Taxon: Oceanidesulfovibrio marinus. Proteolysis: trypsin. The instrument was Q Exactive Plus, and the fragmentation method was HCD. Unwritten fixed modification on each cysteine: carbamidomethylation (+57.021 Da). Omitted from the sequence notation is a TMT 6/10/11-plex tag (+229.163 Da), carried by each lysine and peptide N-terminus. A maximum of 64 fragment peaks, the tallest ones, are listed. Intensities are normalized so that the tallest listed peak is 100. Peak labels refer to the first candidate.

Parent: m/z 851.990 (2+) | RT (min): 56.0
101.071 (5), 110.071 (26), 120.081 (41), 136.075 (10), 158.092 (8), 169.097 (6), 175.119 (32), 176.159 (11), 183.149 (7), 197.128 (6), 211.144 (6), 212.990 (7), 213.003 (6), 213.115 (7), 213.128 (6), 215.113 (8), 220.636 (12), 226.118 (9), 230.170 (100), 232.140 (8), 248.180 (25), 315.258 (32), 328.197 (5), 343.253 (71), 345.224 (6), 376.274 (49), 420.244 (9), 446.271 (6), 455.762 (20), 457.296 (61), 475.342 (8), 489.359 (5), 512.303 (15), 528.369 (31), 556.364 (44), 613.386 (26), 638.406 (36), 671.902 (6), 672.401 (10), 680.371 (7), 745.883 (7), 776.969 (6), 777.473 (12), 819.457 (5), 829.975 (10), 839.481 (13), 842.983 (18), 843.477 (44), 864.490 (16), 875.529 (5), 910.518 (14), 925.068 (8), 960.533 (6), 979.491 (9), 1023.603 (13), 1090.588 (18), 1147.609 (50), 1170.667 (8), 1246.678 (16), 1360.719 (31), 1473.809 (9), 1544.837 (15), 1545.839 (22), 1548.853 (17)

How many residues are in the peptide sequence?
A total of 14 residues.

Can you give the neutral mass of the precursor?
(m/z − 1.00728) × 2 = 1701.965 Da.

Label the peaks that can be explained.
Imm-F at 120.081, y1-17 at 158.092, y1 at 175.119, y2-17 at 215.113, cleaved tag at 230.170, y2 at 232.140, a1 at 315.258, y3-17 at 328.197, b1 at 343.253, y3 at 345.224, y4 at 446.271, b2 at 457.296, a3 at 528.369, b3 at 556.364, b4 at 613.386, y6 at 680.371, b6 at 839.481, precursor-18^2 at 842.983, precursor-17^2 at 843.477, y8 at 864.490, b7 at 910.518, b8 at 1023.603, y10 at 1090.588, y11 at 1147.609, b9 at 1170.667, y12 at 1246.678, y13 at 1360.719

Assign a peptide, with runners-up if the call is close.
  LNVGPEALFSTLGR (prob. 99%)

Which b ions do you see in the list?
b1, b2, b3, b4, b6, b7, b8 and b9.

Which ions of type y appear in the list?
y1, y2, y3, y4, y6, y8, y10, y11, y12 and y13.

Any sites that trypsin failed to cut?
No site was missed.

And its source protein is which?
Periplasmic [NiFe] hydrogenase large subunit (DQK91_07035, A0A6P1ZIP9), residues 400 to 413.